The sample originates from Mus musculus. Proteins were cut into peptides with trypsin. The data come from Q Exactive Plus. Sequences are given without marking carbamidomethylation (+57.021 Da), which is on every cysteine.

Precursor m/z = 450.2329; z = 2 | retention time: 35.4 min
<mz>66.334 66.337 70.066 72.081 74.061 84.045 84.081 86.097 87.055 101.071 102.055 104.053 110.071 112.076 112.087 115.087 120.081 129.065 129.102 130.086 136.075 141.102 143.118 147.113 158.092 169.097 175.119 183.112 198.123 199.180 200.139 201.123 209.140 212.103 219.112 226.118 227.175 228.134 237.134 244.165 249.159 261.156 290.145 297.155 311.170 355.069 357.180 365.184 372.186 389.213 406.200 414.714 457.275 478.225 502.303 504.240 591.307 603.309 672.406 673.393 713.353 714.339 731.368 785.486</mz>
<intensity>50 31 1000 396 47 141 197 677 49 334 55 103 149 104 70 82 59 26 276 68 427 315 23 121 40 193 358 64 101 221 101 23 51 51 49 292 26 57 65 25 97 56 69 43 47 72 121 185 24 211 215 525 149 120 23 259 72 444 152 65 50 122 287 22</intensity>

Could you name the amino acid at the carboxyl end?
R, that is, arginine.

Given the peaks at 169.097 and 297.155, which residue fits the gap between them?
For a gap of 128.058, the match is glutamine (Q), with residue mass 128.059.

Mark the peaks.
y1 +R at 175.119, y2 +D at 290.145, y3 +V at 389.213, y4 +D at 504.240, y5 +V at 603.309, y6 +Q at 731.368, y7^2 +P at 414.714, b2 +AP at 169.097, b3 +Q at 297.155, y1-17 at 158.092, y3-17 at 372.186, y6-18 at 713.353, y6-17 at 714.339, y6-18^2 at 357.180, y7-17^2 at 406.200, a2 at 141.102, internal PQ-28 at 198.123, internal QV-28 at 200.139, internal PQ at 226.118, internal QV at 228.134, imm(P) at 70.066, imm(V) at 72.081, imm(Q-17) at 84.045, imm(Q) at 101.071, imm(R-17) at 112.087

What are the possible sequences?
APQVDVDR
Estimated confidence: 0.99

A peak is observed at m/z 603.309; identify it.
mz=603.309; ion=y5; description=the last 5 residues (VDVDR), charge 1+

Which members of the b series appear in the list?
b2 and b3.

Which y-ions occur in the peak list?
y1, y2, y3, y4, y5, y6 and y7.

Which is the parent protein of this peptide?
Glycine--tRNA ligase (Gars1, Q9CZD3), residues 76 to 83; number of other genes with the same peptide: 1.